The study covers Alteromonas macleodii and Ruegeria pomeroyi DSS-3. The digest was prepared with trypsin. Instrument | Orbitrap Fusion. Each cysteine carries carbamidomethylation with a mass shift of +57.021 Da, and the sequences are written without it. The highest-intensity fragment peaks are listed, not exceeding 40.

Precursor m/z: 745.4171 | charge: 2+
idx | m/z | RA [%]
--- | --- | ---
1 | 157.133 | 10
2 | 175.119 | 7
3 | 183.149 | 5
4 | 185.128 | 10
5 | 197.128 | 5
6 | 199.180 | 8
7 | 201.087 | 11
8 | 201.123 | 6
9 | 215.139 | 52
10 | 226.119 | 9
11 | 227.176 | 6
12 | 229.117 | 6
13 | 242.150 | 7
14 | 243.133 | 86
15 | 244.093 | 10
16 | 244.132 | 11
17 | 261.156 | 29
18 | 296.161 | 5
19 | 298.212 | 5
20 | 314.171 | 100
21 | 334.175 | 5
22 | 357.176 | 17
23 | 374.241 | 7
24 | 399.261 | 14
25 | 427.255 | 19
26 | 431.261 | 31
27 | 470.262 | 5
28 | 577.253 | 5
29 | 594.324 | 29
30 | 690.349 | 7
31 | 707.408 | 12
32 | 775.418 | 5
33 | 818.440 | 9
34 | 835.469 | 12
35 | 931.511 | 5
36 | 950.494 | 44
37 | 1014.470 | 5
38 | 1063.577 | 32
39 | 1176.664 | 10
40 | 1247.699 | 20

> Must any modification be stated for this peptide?
No reportable modification.

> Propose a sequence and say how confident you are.
- IEALIDQLYGINK - 0.99

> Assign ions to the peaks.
[(314.171, "b3"), (243.133, "b2"), (215.139, "a2"), (950.494, "y8"), (1063.577, "y9"), (431.261, "y4"), (594.324, "y5"), (261.156, "y2"), (1247.699, "y11"), (427.255, "b4"), (357.176, "internal-IDQ"), (399.261, "a4"), (835.469, "y7"), (707.408, "y6"), (201.087, "internal-EA"), (185.128, "internal-AL"), (1176.664, "y10"), (244.093, "internal-DQ"), (157.133, "internal-AL-CO"), (818.440, "y7-NH3"), (199.180, "internal-LI-CO"), (242.150, "internal-QL"), (374.241, "y3"), (229.117, "internal-ID"), (227.176, "internal-LI"), (201.123, "internal-ID-CO"), (296.161, "b3-H2O"), (298.212, "internal-ALI"), (470.262, "internal-LIDQ"), (334.175, "internal-LYG")]

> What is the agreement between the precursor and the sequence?
We calculate m/z 745.4167, so the error is +0.6 ppm.

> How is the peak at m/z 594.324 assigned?
The peak at m/z 594.324 belongs to y5, i.e. the last 5 residues (YGINK), charge 1+.

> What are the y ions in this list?
y2, y3, y4, y5, y6, y7, y8, y9, y10 and y11.

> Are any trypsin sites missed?
Zero missed sites.